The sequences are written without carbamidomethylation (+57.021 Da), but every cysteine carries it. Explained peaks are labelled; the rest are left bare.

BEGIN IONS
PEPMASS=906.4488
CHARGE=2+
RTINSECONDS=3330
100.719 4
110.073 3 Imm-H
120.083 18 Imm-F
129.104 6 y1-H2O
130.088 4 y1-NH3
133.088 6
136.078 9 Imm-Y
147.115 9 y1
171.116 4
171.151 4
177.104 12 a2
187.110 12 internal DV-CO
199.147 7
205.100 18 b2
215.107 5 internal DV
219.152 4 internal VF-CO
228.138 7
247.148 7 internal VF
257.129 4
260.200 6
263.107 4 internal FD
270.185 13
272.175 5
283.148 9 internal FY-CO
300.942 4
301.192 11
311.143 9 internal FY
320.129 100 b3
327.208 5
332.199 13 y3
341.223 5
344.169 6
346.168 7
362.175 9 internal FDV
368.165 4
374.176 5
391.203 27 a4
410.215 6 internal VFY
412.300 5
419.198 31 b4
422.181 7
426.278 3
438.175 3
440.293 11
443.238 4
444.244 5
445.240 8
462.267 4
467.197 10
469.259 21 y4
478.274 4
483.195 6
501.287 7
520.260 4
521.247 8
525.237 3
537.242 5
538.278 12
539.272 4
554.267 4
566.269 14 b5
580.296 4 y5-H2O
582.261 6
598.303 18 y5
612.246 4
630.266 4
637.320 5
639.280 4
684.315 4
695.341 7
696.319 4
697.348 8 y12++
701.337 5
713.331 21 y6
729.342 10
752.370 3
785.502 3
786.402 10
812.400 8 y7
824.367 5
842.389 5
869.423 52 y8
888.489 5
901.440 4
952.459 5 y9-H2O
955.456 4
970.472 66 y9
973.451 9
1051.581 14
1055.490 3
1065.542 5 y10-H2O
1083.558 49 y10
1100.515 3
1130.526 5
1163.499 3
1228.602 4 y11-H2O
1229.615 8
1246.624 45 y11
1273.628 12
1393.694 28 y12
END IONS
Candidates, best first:
  GFDVFYLTGVDEHGQK - 0.99
Mods: none; Theoretical neutral mass: 1810.8526 Da; Share of listed intensity explained: 64%; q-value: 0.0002
Looks chimeric with: NMITGAAQM(ox)DGGILVVSAADGPMPQTR (3+, m/z 906.45): 501.287 [y4], 786.402 [y7], 1163.499 [b12], 1229.615 [y12]

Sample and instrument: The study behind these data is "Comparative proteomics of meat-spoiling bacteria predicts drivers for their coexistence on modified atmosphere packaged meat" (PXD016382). Digestion was done with trypsin. MS2 spectra: HCD, acquired on Q Exactive HF-X.